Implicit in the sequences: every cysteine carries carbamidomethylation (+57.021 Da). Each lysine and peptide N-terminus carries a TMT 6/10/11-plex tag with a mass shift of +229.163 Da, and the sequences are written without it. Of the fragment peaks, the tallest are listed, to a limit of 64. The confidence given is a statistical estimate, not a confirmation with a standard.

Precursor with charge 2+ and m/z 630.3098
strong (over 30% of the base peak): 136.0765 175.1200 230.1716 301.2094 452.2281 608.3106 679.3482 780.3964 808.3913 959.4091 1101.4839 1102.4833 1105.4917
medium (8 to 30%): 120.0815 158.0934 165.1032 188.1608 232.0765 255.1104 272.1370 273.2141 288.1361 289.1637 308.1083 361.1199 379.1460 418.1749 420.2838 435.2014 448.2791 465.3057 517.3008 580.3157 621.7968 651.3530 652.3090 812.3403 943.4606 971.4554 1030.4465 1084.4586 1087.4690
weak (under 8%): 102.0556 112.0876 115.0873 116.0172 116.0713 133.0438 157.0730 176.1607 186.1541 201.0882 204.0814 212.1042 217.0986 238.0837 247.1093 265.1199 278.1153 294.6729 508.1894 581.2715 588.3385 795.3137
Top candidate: AFCAEYNR
Posterior probability: 0.99
Modified residues: only the fixed ones; Chemical formula: C52[13C]4H83N14[15N]O16S; Precursor error: +6.6 ppm; Bond coverage: 7 of 7; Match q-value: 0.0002; Protein match: Rhamnan synthesis F (Dhaf_4462, B8FVR3); Position in protein: 220-227; Protein's organism: Desulfitobacterium hafniense; Order taken from the database: none
Peak identities:
175.12	y1 +R
289.16	y2 +N
452.23	y3 +Y
581.27	y4 +E
652.31	y5 +A
812.34	y6 +C
959.41	y7 +F
301.21	b1 +A
448.28	b2 +F
608.31	b3 +C
679.35	b4 +A
808.39	b5 +E
971.46	b6 +Y
158.09	y1-17
272.14	y2-17
435.20	y3-17
795.31	y6-17
273.21	a1
420.28	a2
580.32	a3
651.35	a4
780.40	a5
943.46	a6
621.80	p-17^2
201.09	internal-AE
204.08	internal-CA-28
232.08	internal-CA
278.12	internal-YN
308.11	internal-FC
361.12	internal-CAE
379.15	internal-FCA
508.19	internal-FCAE
102.06	immonium E
112.09	immonium R-17
120.08	immonium F
133.04	immonium C(cam)
136.08	immonium Y
230.17	whole tag

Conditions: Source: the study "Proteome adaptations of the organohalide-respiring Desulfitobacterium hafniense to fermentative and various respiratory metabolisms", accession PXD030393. Organism of origin: Desulfitobacterium hafniense DCB-2. Sample conditions: strain: DCB-2; material: cells; extract: OFF-Gel peptide fraction; fraction: 07. Proteins were digested with trypsin. Measured on Orbitrap Fusion Lumos (HCD).